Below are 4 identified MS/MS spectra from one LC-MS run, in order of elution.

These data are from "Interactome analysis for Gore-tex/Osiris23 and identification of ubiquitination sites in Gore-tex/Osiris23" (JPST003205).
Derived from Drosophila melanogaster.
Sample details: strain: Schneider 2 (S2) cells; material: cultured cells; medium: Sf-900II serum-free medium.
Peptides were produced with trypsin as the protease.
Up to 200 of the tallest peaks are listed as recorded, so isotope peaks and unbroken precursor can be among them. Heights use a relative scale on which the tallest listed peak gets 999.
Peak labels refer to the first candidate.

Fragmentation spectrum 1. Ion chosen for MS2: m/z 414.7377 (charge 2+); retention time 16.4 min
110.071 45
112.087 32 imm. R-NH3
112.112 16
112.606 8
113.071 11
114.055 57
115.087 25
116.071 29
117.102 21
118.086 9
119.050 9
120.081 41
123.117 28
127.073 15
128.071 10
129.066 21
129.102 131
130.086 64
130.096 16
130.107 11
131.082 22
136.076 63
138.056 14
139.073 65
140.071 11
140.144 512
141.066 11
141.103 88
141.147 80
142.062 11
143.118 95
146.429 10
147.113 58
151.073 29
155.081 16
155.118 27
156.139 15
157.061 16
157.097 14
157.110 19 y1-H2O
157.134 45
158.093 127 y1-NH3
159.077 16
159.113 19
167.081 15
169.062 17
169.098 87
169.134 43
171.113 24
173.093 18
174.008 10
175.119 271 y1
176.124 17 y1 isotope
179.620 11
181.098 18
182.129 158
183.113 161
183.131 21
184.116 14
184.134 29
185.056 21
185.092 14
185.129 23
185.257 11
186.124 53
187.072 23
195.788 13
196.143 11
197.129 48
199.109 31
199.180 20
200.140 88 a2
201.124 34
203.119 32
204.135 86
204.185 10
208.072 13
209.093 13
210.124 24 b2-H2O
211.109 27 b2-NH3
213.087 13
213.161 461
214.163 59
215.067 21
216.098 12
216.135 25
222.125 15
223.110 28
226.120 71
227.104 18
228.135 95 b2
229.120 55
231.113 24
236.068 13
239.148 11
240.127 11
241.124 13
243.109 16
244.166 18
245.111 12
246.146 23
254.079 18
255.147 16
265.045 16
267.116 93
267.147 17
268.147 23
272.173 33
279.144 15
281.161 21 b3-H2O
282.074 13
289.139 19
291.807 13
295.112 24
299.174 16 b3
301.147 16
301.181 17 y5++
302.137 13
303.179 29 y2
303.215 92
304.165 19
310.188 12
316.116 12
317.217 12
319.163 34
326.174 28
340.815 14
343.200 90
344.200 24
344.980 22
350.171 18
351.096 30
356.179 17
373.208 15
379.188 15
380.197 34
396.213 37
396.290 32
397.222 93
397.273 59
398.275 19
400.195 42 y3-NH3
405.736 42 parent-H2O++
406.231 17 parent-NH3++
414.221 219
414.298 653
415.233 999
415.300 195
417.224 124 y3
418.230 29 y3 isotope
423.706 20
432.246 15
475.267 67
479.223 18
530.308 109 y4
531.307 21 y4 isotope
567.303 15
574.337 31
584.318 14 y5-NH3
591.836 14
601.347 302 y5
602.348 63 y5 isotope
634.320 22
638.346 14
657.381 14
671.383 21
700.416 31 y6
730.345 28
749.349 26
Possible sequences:
#1 QVALNQR - 99%
Residues the ladder does not order: none

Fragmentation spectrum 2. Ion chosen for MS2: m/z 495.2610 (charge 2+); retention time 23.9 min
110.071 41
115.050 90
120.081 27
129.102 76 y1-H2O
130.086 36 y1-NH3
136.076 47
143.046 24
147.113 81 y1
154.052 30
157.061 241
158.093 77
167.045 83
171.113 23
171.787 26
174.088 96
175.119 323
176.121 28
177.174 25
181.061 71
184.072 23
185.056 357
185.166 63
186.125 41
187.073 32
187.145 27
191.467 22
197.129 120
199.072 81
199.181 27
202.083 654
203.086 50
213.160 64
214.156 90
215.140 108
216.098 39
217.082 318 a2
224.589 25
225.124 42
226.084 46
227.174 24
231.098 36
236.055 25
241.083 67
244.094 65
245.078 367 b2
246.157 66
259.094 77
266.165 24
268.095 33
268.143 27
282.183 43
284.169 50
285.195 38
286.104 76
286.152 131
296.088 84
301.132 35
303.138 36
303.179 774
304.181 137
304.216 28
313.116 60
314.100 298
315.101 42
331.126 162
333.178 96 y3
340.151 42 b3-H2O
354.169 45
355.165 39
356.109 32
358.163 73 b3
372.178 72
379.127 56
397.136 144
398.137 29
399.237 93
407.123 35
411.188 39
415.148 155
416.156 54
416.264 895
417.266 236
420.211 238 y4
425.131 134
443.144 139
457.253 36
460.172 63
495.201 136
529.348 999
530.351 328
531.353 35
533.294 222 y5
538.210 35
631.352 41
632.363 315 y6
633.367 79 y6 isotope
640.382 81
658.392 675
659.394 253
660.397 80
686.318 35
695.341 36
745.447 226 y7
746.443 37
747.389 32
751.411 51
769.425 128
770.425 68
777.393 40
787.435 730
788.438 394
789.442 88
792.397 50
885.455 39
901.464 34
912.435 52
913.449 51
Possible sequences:
#1 DEIVISGEK - 95%
Residues the ladder does not order: D1-E2, G7-E8
Looks chimeric with: SNEELLGAR, 2+, precursor 494.76. Ions: y1 175.119, b2 202.083, y2 246.157, y3 303.179, b3 331.126, y4 416.264, b4 460.172, y5 529.348, y6 658.392, y7 787.435

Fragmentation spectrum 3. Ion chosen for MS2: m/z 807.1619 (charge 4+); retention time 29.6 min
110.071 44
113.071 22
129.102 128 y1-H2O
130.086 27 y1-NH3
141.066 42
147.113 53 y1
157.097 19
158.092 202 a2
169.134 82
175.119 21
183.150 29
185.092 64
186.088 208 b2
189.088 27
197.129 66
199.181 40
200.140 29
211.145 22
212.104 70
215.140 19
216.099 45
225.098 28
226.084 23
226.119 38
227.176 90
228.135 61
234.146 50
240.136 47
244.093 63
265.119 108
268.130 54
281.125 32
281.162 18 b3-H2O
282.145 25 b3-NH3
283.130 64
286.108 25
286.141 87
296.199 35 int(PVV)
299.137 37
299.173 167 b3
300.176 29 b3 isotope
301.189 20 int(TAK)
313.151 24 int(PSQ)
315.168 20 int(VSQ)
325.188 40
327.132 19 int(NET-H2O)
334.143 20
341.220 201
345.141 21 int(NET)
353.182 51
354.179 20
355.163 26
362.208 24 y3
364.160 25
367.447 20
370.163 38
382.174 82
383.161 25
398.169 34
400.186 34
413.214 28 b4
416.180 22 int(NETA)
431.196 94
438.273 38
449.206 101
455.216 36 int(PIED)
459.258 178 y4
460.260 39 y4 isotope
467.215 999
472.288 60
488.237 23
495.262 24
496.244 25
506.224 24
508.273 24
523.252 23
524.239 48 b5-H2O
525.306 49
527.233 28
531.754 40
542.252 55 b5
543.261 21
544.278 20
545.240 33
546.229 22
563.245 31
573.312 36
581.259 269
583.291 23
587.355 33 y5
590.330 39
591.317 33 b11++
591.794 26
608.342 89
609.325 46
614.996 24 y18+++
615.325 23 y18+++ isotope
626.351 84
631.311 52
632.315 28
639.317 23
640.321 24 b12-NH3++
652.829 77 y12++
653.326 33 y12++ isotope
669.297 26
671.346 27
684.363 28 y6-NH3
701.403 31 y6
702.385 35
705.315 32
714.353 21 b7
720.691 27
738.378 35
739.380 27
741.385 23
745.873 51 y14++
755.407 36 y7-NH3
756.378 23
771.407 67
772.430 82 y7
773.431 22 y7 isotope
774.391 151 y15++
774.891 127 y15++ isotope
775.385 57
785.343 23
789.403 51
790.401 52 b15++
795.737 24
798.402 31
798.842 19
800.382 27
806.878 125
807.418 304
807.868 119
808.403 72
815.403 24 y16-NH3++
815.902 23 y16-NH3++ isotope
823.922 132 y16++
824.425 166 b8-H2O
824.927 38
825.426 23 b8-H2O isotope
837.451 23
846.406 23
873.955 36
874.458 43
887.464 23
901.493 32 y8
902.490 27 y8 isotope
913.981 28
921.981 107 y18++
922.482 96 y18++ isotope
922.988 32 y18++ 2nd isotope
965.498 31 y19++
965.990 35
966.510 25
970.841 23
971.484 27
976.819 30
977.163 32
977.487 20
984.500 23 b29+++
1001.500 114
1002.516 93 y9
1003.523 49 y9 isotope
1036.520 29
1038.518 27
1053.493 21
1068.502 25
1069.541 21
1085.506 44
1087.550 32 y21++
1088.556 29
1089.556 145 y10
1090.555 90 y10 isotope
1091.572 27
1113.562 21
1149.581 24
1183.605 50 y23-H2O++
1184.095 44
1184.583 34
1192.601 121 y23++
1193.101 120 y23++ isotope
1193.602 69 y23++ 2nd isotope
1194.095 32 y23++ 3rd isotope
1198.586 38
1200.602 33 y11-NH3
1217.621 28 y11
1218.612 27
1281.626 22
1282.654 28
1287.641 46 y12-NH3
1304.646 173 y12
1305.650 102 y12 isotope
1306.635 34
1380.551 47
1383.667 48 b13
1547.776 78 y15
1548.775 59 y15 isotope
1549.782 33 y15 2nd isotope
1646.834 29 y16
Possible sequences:
#1 NALNETAKPIEDSPVVGSVSQSTEANKPSQK - 99%
Residues the ladder does not order: N1-A2, T6-A7, P9-I10, P14-V15, S18-V19

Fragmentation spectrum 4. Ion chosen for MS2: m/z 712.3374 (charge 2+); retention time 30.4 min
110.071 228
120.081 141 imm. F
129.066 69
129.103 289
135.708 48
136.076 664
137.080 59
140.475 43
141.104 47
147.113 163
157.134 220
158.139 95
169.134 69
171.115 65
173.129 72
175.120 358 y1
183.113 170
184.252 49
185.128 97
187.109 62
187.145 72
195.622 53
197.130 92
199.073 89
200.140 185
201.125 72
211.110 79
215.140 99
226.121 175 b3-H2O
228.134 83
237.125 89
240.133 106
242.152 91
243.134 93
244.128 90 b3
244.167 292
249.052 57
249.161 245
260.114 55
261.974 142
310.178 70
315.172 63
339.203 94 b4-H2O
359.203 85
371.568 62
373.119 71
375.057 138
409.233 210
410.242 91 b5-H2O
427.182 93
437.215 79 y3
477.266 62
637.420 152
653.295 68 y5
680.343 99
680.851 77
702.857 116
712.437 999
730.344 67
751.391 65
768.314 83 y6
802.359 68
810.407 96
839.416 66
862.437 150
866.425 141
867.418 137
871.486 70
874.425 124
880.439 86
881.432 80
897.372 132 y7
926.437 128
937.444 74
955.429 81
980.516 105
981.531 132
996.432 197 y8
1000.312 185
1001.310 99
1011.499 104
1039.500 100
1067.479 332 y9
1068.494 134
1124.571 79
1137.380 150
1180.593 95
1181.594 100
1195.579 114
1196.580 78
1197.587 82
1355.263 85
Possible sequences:
#1 AATIAVEDTDFDR - 99%
Residues the ladder does not order: A1-T3, T9-D10, F11-D12